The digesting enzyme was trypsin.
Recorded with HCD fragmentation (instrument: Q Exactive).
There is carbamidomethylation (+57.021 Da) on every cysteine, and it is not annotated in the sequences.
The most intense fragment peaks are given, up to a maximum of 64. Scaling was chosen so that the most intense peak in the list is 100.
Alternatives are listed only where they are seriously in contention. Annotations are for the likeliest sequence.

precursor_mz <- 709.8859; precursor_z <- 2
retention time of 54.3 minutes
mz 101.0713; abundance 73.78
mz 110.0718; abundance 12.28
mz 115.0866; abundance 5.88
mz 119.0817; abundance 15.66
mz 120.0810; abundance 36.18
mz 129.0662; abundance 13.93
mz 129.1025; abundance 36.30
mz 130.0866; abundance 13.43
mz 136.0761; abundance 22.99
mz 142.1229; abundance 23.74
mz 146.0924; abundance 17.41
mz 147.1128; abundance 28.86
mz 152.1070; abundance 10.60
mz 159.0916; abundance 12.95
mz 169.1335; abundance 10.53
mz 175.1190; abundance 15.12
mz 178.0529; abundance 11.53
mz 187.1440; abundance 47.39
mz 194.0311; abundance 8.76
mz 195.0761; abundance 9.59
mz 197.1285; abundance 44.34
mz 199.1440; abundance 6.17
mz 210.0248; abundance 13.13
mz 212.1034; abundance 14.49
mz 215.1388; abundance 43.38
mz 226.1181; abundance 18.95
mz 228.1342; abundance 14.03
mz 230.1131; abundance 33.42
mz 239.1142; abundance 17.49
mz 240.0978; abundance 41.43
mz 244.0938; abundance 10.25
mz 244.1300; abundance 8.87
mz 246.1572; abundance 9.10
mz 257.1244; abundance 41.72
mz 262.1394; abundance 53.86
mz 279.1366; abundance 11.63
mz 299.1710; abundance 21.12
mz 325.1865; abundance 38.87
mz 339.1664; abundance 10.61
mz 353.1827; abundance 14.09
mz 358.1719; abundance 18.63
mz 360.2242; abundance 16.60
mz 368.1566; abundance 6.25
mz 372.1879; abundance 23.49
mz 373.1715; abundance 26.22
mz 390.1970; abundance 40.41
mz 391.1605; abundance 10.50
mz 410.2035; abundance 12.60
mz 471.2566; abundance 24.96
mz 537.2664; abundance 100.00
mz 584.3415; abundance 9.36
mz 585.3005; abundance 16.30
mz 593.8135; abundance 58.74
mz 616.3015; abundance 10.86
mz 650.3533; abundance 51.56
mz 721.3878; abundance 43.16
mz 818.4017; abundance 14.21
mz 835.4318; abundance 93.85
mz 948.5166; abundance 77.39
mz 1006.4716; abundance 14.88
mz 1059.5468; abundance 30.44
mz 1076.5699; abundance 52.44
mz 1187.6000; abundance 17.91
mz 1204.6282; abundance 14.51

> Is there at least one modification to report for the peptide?
No modifications to list.

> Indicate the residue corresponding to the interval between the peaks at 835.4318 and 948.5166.
Observed difference: 113.0848. Matching residue: leucine or isoleucine (L/I). Residue mass: 113.0841.

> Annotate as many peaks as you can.
y4 at 537.27 | y7 at 835.43 | y8 at 948.52 | immonium Q at 101.07 | y10-H2O++ at 593.81 | y2 at 262.14 | y9 at 1076.57 | y5 at 650.35 | a2 at 187.14 | b2-H2O at 197.13 | b2 at 215.14 | y6 at 721.39 | int(QQ) at 257.12 | y3 at 390.20 | b3-H2O at 325.19 | y1-H2O at 129.10 | immonium F at 120.08 | int(TQ) at 230.11 | y9-NH3 at 1059.55 | y1 at 147.11 | y3-NH3 at 373.17 | b4 at 471.26 | y3-H2O at 372.19 | int(LNA) at 299.17 | int(TQQ) at 358.17 | y10-NH3 at 1187.60 | y10 at 1204.63 | int(TQ-H2O) at 212.10 | y7-NH3 at 818.40 | int(LN) at 228.13 | y1-NH3 at 130.09 | int(FQD) at 391.16 | int(QD) at 244.09 | b5 at 584.34 | y2-H2O at 244.13

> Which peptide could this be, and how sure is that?
LTQQLNALFQDK (99%)